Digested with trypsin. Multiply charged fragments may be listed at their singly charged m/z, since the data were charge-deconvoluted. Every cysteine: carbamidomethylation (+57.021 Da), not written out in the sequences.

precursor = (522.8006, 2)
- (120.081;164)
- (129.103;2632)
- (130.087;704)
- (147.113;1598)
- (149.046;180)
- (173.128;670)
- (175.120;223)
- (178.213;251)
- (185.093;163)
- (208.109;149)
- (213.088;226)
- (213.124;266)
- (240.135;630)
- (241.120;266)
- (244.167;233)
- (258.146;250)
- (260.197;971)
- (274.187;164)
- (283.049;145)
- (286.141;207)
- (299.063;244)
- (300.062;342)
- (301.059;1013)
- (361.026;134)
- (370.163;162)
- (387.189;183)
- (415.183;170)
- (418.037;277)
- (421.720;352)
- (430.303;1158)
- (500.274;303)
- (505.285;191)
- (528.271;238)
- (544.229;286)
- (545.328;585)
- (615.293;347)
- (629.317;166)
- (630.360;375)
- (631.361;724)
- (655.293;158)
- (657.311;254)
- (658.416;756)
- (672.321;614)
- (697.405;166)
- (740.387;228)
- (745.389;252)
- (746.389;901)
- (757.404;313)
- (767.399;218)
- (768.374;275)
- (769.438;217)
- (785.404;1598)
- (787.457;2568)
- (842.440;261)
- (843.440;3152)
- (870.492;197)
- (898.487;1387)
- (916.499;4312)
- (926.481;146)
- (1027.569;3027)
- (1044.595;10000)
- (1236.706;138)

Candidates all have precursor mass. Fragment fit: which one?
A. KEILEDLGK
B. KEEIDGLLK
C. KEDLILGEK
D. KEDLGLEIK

(B)
b and y ions matched to peaks: 5 for A, 14 for B, 6 for C and 7 for D.

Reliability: 99%
Peak identities: 1044.595 -> parent, 916.499 -> y8, 129.103 -> y1-H2O, 787.457 -> y7, 147.113 -> y1, 785.404 -> b7, 898.487 -> b8, 430.303 -> y4, 260.197 -> y2, 658.416 -> y6, 130.087 -> y1-NH3, 240.135 -> b2-H2O, 672.321 -> b6, 545.328 -> y5, 615.293 -> b5, 500.274 -> b4, 768.374 -> b7-NH3, 241.120 -> b2-NH3, 258.146 -> b2, 767.399 -> b7-H2O, 769.438 -> y7-H2O, 286.141 -> IDG internal, 870.492 -> a8, 387.189 -> b3, 415.183 -> EIDG internal, 370.163 -> b3-NH3, 655.293 -> b6-NH3